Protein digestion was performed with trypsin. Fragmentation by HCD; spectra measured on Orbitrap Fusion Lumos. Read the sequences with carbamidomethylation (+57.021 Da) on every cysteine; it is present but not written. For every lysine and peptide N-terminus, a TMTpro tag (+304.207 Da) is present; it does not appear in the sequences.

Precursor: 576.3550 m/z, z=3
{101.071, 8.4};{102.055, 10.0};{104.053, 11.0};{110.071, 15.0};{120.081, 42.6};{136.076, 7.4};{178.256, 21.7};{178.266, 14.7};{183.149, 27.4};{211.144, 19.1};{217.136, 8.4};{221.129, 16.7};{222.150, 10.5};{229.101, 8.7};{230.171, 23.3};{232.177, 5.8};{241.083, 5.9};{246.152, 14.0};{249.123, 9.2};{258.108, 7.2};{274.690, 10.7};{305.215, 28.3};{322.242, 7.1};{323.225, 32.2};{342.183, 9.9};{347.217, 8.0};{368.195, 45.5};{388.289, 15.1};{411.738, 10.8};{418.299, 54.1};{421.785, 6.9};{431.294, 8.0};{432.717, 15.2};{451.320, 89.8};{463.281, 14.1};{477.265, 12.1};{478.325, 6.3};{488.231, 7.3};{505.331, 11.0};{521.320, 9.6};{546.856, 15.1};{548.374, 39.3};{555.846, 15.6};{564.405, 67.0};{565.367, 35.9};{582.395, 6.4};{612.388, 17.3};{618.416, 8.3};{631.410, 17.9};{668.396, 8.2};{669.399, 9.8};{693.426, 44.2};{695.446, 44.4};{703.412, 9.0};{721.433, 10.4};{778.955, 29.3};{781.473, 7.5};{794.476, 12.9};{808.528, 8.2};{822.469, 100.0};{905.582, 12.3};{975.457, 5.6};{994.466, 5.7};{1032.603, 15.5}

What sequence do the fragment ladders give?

The precursor ion (m/z 576.3550, charge 3+) has a neutral mass of 1726.043 Da.

Stepping through the y ions from the C-terminus, beginning from water plus a proton (19.018):
y1 451.320: +432.302 = K(+304.21)
y2 564.405: +113.085 = L/I
y3 695.446: +131.041 = M
y4 808.528: +113.082 = L/I
y5 905.582: +97.054 = P
Subtracting the last y ion from MH+: 821.47 = a gap, left open

Take a proton (1.007) as the start and read the b series from the N-terminus:
b1 418.299: +417.292 = L/I with the terminal +304.21
b2 565.367: +147.068 = F
b3 693.426: +128.059 = Q
b4 822.469: +129.043 = E
b6 1032.603: +210.134 = a gap that could be L/I + P
Final b -> MH+ less water: 676.44 = a gap, left open

The matched sequence, LFQEPLMLK, has a theoretical mass of 1726.035 Da. These steps cannot tell L from I.

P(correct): 0.99
Peak identities: 451.320 [y1]; 564.405 [y2]; 695.446 [y3]; 808.528 [y4]; 905.582 [y5]; 418.299 [b1]; 565.367 [b2]; 693.426 [b3]; 822.469 [b4]; 1032.603 [b6]; 794.476 [a4]; 183.149 [internal PL-CO]; 211.144 [internal PL]; 258.108 [internal QE]; 342.183 [internal PLM]; 101.071 [imm(Q)]; 102.055 [imm(E)]; 104.053 [imm(M)]; 120.081 [imm(F)]; 305.215 [whole tag]